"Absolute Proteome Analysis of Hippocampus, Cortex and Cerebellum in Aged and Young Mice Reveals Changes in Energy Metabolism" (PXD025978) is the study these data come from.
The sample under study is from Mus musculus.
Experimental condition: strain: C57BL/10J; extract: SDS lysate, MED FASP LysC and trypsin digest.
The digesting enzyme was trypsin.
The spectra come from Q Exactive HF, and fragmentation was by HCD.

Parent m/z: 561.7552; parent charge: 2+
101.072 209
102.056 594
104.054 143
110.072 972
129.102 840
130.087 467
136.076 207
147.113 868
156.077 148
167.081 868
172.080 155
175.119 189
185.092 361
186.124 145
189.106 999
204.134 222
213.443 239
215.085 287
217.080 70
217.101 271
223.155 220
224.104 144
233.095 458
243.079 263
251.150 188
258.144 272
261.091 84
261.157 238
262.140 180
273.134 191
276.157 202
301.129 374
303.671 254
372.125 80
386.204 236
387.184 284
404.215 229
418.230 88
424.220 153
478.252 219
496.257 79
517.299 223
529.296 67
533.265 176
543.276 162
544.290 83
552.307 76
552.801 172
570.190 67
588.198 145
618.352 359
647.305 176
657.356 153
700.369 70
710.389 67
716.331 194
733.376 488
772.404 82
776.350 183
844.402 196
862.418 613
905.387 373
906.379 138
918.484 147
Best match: EMEDTIQEK
Chance of being right: 0.99
PTMs: none | Elemental formula: C45H75N11O20S | Error: +4.3 ppm | Share of listed intensity explained: 41% | Bond coverage: 7 of 8 | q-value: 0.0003 | From protein: Dystonin (Dst, Q91ZU6) | Neutral mass: 1121.496 Da
Matched peaks: {"imm Q": 101.072, "a1": 102.056, "imm M": 104.054, "y1-H2O": 129.102, "y1-NH3": 130.087, "y1": 147.113, "a2": 233.095, "b2-H2O": 243.079, "y2-H2O": 258.144, "b2": 261.091, "y2": 276.157, "b3-H2O": 372.125, "y3-H2O": 386.204, "y3": 404.215, "y4": 517.299, "b5-H2O": 588.198, "y5": 618.352, "y6": 733.376, "y7-H2O": 844.402, "y7": 862.418}